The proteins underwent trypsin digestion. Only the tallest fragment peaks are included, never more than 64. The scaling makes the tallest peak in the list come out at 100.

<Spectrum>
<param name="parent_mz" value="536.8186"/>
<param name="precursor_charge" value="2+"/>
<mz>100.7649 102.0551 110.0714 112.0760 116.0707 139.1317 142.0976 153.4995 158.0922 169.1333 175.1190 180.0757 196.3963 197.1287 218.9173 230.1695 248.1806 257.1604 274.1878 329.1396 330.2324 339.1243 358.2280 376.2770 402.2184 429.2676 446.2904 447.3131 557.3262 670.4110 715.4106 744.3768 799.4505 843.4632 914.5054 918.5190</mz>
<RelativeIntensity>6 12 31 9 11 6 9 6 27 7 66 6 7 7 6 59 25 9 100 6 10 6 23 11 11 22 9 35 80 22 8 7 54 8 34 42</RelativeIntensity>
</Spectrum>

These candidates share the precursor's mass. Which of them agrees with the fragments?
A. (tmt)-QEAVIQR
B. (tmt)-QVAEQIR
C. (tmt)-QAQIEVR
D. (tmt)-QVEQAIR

Result: C, (tmt)-QAQIEVR. Tally of matched b and y ions: 3 for A, 3 for B, 8 for C and 3 for D.

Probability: 0.99
Labelled peaks:
E immonium 102.0551
y1-NH3 158.0922
y1 175.1190
intact tag 230.1695
y2-NH3 257.1604
y2 274.1878
a1 330.2324
b1 358.2280
b2 429.2676
b3 557.3262
b4 670.4110
y6 715.4106
b5 799.4505